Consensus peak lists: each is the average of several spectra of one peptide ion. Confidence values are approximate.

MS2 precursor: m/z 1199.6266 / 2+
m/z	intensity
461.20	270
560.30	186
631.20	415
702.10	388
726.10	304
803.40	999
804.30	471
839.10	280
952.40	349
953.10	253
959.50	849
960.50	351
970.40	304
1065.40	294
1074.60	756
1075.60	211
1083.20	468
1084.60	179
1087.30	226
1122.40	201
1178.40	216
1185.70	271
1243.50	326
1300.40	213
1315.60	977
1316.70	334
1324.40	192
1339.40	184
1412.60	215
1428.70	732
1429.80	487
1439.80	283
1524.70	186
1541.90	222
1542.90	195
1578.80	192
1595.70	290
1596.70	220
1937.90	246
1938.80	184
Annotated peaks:
mz,ion
461.20,y4
560.30,y5 +V
631.20,y6 +A
702.10,y7 +A
803.40,y8 +T
959.50,y10 +GV
1074.60,y11 +D
1315.60,y13 +LQ
1428.70,y14 +L
1541.90,y15 +L
970.40,b9
1439.80,b13
1595.70,b15 +GV
1937.90,b19
1524.70,y15-NH3
726.10,b7-H2O
952.40,b9-H2O
1065.40,b10-H2O
1578.80,b15-NH3
804.30,y8 isotope
960.50,y10 isotope
1075.60,y11 isotope
1316.70,y13 isotope
1429.80,y14 isotope
1542.90,y15 isotope
1596.70,b15 isotope
1938.80,b19 isotope
Plausible peptides:
1. LLSEGDELLLLQDGVTAAVDGNR | good, 90%
Modifications: none | Calculated monoisotopic mass: 2397.2387 Da | Explained intensity: 77% | Bond coverage: 10 of 22 | Taxon: Escherichia coli | Order not shown by the fragments: L1-L8, L11-Q12, G14-V15, D20-R23

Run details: The material is from Escherichia coli. Method used for fragmentation: CID. Fragments were measured at unit resolution, so match them within 0.5 m/z.